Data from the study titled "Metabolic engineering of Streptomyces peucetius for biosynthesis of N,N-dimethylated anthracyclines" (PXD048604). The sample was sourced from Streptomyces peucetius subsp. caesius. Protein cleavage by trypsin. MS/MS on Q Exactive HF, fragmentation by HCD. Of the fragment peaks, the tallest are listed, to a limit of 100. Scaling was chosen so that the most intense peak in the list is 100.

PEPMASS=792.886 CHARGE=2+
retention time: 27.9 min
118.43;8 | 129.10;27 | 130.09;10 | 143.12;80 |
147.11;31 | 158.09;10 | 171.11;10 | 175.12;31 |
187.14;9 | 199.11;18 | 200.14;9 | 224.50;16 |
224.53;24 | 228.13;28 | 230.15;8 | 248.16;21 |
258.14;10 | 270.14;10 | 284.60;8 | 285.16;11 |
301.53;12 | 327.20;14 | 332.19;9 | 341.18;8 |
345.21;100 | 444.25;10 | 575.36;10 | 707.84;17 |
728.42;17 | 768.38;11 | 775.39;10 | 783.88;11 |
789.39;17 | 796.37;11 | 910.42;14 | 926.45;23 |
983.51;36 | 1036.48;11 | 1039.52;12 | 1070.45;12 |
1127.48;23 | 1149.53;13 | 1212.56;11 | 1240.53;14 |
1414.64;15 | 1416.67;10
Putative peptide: (cam)-LGGTC(cam)LHNGC(cam)IPTK (probable)
Modifications: carbamidomethylation on the N-terminus, carbamidomethylation on C5 and carbamidomethylation on C10; Formula: C65H109N21O21S2; Backbone bonds with an ion: 11 of 13; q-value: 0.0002; Organism: Streptomyces peucetius; Observed mass: 1583.757 Da
Fragment annotation:
- y1-H2O, 129.10
- y1-NH3, 130.09
- a1, 143.12
- y1, 147.11
- b1, 171.11
- int(PT), 199.11
- a2, 200.14
- b2, 228.13
- y2-H2O, 230.15
- y2, 248.16
- b3, 285.16
- y3-H2O, 327.20
- y3, 345.21
- y13(2+), 707.84
- a7, 768.38
- prec-H2O(2+), 783.88
- y7, 789.39
- b7, 796.37
- b8, 910.42
- y8, 926.45
- y9, 1039.52
- b10, 1127.48
- y13, 1414.64